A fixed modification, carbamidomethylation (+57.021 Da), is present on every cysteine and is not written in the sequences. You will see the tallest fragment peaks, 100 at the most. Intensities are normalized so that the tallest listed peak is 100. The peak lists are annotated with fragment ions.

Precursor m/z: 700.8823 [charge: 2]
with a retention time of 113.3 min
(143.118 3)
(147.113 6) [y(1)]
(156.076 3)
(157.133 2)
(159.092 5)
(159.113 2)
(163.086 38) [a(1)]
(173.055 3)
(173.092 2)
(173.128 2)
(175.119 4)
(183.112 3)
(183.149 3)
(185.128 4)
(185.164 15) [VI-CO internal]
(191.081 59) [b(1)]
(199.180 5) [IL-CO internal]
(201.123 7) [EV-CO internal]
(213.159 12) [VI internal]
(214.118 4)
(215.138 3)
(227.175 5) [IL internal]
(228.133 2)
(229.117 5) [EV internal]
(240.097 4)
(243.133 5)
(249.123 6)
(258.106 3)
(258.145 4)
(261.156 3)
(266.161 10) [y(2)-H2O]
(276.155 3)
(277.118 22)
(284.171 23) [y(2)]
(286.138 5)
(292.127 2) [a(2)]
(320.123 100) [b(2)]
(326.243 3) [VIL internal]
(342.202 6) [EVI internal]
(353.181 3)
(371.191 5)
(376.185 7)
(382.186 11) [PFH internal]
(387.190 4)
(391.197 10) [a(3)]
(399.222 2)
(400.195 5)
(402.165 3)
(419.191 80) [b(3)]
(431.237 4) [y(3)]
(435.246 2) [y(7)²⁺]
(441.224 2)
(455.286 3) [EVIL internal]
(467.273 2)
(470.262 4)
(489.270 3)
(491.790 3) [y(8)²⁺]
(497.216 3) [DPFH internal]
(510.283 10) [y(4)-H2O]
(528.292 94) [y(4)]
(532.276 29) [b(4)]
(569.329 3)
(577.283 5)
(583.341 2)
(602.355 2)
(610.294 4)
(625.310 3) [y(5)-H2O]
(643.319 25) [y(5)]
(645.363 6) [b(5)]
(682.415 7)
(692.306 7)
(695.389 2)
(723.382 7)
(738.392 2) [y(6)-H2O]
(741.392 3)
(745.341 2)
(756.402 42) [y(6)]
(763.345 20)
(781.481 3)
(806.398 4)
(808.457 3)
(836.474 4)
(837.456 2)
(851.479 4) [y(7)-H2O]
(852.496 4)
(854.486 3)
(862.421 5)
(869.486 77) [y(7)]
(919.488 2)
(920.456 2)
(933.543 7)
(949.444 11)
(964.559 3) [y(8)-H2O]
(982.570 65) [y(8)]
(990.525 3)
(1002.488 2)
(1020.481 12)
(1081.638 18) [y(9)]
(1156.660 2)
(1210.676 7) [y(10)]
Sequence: (carb)-FEVILIDPFHK (99%)
Modifications: carbamylation on the N-terminus
Chemical formula: C68H101N15O17
Monoisotopic mass: 1399.7500 Da
Residues the ladder does not order: none

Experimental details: Source species: Homo sapiens. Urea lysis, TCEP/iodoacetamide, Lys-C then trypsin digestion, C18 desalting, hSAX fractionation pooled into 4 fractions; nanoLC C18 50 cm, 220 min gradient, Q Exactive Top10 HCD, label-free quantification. Sample conditions: strain: NB4; material: cells; medium: RPMI-1640; method: label-free nanoLC-MS/MS, Q Exactive, Top10 HCD. Fragmentation was done with HCD.